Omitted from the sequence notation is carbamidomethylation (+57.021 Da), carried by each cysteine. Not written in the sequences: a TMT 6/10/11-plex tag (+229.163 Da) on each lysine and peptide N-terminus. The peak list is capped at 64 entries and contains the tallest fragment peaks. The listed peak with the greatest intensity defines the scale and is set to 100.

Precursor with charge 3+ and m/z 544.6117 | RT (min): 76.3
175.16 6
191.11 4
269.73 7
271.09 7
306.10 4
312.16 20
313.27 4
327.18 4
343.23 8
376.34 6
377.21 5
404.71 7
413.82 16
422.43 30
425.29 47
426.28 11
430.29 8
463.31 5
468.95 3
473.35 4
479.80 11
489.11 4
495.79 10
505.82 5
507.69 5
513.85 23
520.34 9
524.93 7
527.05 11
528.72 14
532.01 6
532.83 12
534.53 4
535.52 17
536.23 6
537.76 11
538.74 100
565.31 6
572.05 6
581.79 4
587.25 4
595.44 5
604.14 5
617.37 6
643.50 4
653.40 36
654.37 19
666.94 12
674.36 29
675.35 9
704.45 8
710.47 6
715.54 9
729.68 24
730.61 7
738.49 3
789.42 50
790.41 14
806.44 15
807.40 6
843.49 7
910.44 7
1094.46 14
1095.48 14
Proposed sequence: ISDEDW[+3.9949]DIIHR, highly likely
Mods: oxidation to kynurenine on W6; Chemical formula: C68[13C]4H111N18[15N]O24; Theoretical neutral mass: 1630.8154 Da; Intensity explained: 49%; Bonds covered: 9 of 10; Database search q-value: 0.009; Order taken from the database: D3-E4
Explained peaks:
175.16	y(1)
269.73	y(4)²⁺
312.16	y(2)
327.18	y(5)²⁺
343.23	b(1)
422.43	y(6)²⁺
425.29	y(3)
426.28	y(3) isotope
430.29	b(2)
479.80	y(7)²⁺
520.34	y(4)-H2O
535.52	y(8)-H2O²⁺
595.44	b(8)-H2O²⁺
653.40	y(5)
654.37	y(5) isotope
674.36	b(4)
675.35	b(4) isotope
729.68	b(10)²⁺
789.42	b(5)
790.41	b(5) isotope
843.49	y(6)
1094.46	b(7)

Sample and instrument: The material is from Homo sapiens. The sample: fraction: 17. The digesting enzyme was trypsin. Precursors were fragmented using CID; instrument: Orbitrap Fusion Lumos. MS2 resolution: low (0.5 m/z tolerance).